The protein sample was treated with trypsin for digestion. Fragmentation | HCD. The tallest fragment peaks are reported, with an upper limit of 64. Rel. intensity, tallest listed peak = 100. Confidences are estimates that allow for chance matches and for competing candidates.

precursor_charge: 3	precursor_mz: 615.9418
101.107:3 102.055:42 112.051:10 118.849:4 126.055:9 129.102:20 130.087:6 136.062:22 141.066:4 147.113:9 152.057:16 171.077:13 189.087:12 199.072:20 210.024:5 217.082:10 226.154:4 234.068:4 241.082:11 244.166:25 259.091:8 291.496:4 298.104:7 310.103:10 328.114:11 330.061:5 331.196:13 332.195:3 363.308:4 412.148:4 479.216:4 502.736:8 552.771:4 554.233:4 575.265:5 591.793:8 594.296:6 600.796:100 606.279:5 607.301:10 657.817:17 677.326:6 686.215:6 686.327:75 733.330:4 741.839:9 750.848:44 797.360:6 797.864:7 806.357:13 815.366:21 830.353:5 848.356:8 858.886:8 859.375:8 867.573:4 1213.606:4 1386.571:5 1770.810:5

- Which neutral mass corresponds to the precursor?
  Evaluating 3 × (m/z − 1.00728) gives 1844.804 Da.

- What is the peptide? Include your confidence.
  - ESEEGNPVRGSEEDSPK 99%

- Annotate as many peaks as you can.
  {"101.107": "immonium K", "102.055": "a1", "129.102": "y1-H2O", "130.087": "y1-NH3", "147.113": "y1", "189.087": "a2", "199.072": "b2-H2O", "217.082": "b2", "226.154": "y2-H2O", "241.082": "int EE-H2O", "244.166": "y2", "259.091": "int EE", "328.114": "b3-H2O", "331.196": "y3", "502.736": "y9 2+", "575.265": "y5", "591.793": "y11-H2O 2+", "600.796": "y11 2+", "657.817": "y12 2+", "677.326": "y13-H2O 2+", "686.327": "y13 2+", "741.839": "y14-H2O 2+", "750.848": "y14 2+", "806.357": "y15-H2O 2+", "815.366": "y15 2+", "830.353": "y8-H2O", "848.356": "y8", "858.886": "y16 2+"}

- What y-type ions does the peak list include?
  y1, y2, y3, y5, y8, y9, y11, y12, y13, y14, y15 and y16.

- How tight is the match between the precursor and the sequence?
  The calculated m/z is 615.9414, so the error is +0.6 ppm.